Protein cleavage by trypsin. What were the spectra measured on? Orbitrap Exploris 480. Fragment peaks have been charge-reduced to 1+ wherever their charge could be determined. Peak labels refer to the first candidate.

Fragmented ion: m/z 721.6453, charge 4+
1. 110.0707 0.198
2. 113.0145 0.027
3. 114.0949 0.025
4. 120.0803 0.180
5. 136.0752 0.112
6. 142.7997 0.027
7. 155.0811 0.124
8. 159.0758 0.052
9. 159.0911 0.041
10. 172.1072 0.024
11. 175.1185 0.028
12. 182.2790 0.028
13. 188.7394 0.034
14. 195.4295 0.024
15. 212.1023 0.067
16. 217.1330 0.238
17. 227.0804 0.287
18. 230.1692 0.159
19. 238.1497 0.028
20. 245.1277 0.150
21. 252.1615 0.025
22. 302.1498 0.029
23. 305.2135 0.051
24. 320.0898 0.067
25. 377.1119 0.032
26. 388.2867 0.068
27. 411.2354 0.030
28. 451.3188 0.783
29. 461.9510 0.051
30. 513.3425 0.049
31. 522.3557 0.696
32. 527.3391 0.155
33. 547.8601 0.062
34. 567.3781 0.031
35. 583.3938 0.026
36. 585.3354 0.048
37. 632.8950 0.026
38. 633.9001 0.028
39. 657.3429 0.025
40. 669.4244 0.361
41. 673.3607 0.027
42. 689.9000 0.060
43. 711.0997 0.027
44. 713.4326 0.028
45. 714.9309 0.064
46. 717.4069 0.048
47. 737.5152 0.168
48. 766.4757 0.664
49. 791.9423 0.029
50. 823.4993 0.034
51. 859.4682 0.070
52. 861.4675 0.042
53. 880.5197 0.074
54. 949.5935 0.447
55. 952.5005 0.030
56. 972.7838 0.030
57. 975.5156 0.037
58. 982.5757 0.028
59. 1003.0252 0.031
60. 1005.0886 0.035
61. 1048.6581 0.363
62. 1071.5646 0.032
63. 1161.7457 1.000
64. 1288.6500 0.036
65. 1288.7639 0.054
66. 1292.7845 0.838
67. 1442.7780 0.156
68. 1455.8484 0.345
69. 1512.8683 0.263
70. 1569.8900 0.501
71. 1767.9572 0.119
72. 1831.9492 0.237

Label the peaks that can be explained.
mz,ion
451.3188,y1 +K[TMTpro]
522.3557,y2 +A
669.4244,y3 +F
766.4757,y4 +P
823.4993,y5 +G
880.5197,y6 +G
737.5152,b1 +[TMTpro]-K[TMTpro]
949.5935,b3 +PD
1048.6581,b4 +V
1161.7457,b5 +I
1292.7845,b6 +M
1455.8484,b7 +Y
1512.8683,b8 +G
1569.8900,b9 +G
1831.9492,b11 +M[Oxidation]D
1767.9572,b11-CH4SO
155.0811,internal-GP
159.0758,internal-TG
212.1023,internal-GGP
217.1330,internal-PF-CO
245.1277,internal-PF
302.1498,internal-GPF
320.0898,internal-GM[Oxidation]D
377.1119,internal-GGM[Oxidation]D
120.0803,imm. F
136.0752,imm. Y
305.2135,tag ion

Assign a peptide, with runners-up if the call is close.
[TMTpro]-K[TMTpro]PDVIMYGGM[Oxidation]DATGGPFAK[TMTpro]
P(correct): 0.99

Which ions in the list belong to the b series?
b1, b3, b4, b5, b6, b7, b8, b9 and b11.